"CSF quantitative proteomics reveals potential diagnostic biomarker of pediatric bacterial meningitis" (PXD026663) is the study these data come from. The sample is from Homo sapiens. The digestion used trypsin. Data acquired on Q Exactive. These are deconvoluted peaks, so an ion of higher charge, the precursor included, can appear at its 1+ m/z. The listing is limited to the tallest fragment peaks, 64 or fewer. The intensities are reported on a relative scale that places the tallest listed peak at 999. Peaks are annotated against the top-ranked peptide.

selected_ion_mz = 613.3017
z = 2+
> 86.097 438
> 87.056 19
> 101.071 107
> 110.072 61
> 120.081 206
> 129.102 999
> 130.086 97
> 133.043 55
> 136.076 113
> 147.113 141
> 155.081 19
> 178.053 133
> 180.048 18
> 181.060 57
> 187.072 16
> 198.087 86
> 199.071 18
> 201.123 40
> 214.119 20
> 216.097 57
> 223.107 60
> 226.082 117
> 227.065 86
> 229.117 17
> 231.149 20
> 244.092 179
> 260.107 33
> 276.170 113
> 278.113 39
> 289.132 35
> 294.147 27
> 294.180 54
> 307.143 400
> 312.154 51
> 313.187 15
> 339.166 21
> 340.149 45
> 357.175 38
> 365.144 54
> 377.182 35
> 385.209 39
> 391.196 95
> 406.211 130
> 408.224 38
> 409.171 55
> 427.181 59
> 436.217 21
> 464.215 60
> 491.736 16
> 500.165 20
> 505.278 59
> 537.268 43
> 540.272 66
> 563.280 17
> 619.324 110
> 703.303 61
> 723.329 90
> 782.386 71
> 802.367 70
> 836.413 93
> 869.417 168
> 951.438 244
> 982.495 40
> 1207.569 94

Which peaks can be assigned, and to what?
86.097 [immonium L/I], 87.056 [immonium N], 101.071 [a(1)], 129.102 [y(1)-H2O], 130.086 [y(1)-NH3], 133.043 [immonium C(cam)], 136.076 [immonium Y], 147.113 [y(1)], 201.123 [internal-IS], 214.119 [internal-NV], 216.097 [a(2)], 226.082 [b(2)-H2O], 227.065 [b(2)-NH3], 229.117 [internal-DI], 244.092 [b(2)], 260.107 [internal-VC[+57.0215]], 278.113 [internal-YN], 289.132 [y(2)-H2O], 307.143 [y(2)], 313.187 [internal-NVV], 339.166 [b(3)-H2O], 340.149 [b(3)-NH3], 357.175 [b(3)], 365.144 [internal-SYN], 377.182 [internal-YNV], 406.211 [y(3)], 427.181 [b(4)-NH3], 464.215 [internal-SYNV], 505.278 [y(4)], 619.324 [y(5)], 703.303 [b(6)-H2O], 782.386 [y(6)], 802.367 [b(7)-H2O], 869.417 [y(7)], 982.495 [y(8)]

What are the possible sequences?
#1 QDISYNVVC[+57.0215]K (prob. 90%)

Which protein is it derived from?
Ephrin type-A receptor 4 (EPHA4, P54764), residues 358 to 367.

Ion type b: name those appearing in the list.
b2 and b3.

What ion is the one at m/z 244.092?
m/z 244.092 represents b(2), namely the first 2 residues (QD), charge 1+.

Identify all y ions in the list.
y1, y2, y3, y4, y5, y6, y7 and y8.